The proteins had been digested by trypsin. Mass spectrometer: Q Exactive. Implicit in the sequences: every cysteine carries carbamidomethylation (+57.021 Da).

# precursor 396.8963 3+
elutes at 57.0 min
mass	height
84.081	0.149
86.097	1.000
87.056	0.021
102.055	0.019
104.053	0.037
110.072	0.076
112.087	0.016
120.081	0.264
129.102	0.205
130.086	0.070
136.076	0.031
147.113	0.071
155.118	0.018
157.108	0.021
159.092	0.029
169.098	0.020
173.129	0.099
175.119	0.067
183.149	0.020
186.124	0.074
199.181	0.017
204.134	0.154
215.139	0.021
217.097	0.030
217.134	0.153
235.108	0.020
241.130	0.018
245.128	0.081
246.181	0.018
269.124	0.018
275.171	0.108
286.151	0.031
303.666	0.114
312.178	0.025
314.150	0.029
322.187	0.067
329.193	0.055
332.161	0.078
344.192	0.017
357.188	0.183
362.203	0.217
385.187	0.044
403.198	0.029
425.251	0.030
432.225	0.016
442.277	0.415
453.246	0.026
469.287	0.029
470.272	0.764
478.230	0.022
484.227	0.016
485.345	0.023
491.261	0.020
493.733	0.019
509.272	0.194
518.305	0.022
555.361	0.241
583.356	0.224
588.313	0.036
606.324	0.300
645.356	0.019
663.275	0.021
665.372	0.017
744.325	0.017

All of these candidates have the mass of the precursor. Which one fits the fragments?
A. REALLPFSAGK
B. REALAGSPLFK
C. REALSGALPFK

Best fit: A
In terms of matched b and y ions, the counts are 11 for A, 5 for B and 4 for C.

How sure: near certain
Ion assignments:
immonium L/I: 86.10
b(4): 470.27
a(4): 442.28
y(6): 606.32
immonium F: 120.08
a(5): 555.36
b(5): 583.36
y(4): 362.20
y(1)-H2O: 129.10
y(5): 509.27
b(3): 357.19
y(2): 204.13
int(PF-CO): 217.13
immonium K-NH3: 84.08
y(6)++: 303.67
y(3): 275.17
int(PF): 245.13
int(PFS): 332.16
y(2)-H2O: 186.12
y(1): 147.11
y(1)-NH3: 130.09
a(3): 329.19
y(6)-H2O: 588.31
b(2): 286.15
int(FS-H2O): 217.10
int(PFSA): 403.20
int(PFS-H2O): 314.15
b(4)-NH3: 453.25
y(5)-H2O: 491.26
int(FS): 235.11
immonium E: 102.06
b(2)-NH3: 269.12
y(4)-H2O: 344.19
immonium R-NH3: 112.09